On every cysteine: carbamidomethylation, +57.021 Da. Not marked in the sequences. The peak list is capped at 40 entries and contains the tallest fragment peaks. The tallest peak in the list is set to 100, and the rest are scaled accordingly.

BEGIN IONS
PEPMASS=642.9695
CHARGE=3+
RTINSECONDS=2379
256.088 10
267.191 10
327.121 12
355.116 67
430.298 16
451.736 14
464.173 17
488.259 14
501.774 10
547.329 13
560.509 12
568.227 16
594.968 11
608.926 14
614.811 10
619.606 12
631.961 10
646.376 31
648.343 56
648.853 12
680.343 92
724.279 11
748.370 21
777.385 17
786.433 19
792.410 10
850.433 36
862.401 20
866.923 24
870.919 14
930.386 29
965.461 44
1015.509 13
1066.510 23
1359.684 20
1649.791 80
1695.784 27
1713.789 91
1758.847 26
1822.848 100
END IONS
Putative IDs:
1. NVCGHPPVTDGM[Oxidation]DTLGLK, high, 90%
Modifications: oxidation on M12
Formula: C80H131N23O28S2
Backbone bonds with an ion: 8 of 17
Source protein: Beta-2-glycoprotein 1 (LOC106564884, A0A1S3L7A3)
Position in protein: 23-40
Neutral mass: 1925.887 Da
Peak labels:
355.12: internal CGH
430.30: y4+
568.23: b5+
646.38: y6+
648.34: y13-CH4SO++
680.34: y13++
777.39: y15++
786.43: y8-CH4SO+
850.43: y8+
965.46: y9+
1066.51: y10+
1359.68: y13+
1649.79: y16-CH4SO+
1695.78: y16-H2O+
1713.79: y16+

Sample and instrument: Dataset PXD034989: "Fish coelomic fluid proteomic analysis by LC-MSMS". Enzyme used for proteolysis: trypsin. Recorded on timsTOF Pro.